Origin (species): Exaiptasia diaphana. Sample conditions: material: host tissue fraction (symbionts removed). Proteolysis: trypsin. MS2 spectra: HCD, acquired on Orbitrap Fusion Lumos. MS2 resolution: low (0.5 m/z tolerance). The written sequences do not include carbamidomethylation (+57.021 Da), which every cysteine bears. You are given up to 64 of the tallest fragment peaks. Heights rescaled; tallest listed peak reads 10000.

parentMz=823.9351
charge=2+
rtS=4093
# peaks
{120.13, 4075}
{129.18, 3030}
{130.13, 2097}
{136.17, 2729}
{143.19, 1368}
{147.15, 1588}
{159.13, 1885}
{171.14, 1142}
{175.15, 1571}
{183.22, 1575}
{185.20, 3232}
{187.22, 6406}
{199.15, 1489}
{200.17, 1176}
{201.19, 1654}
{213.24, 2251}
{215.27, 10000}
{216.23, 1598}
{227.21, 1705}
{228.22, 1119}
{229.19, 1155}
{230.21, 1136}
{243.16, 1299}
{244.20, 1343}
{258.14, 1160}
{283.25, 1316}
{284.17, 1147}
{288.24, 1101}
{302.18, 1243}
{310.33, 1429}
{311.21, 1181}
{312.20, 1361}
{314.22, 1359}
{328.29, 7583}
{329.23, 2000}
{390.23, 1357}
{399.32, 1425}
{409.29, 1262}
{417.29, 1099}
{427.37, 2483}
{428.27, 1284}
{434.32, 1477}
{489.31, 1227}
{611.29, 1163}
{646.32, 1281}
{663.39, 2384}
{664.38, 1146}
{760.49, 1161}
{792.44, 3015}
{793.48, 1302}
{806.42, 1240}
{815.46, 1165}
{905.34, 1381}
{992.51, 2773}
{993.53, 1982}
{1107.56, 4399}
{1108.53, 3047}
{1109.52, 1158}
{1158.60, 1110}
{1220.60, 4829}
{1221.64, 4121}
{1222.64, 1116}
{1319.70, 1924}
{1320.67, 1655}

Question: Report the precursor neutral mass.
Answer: Result 1645.856 Da; calc: (m/z − 1.00728) × 2.

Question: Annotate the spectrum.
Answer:
147.15  y1 +K
434.32  y3 +WT
663.39  y5 +ND
792.44  y6 +E
992.51  y8 +SL
1107.56  y9 +D
1220.60  y10 +I
1319.70  y11 +V
215.27  b2 +TL
328.29  b3 +L
427.37  b4 +V
129.18  y1-H2O
417.29  y3-NH3
646.32  y5-NH3
310.33  b3-H2O
409.29  b4-H2O
187.22  a2
399.32  a4
159.13  imm. W
664.38  y5 M+1
793.48  y6 M+1
993.53  y8 M+1
1108.53  y9 M+1
1221.64  y10 M+1
1320.67  y11 M+1

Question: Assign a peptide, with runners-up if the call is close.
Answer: {"TLLVIDSLENDWTK": "99%"}

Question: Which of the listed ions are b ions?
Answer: b2, b3 and b4.

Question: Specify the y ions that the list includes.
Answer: y1, y3, y5, y6, y8, y9, y10 and y11.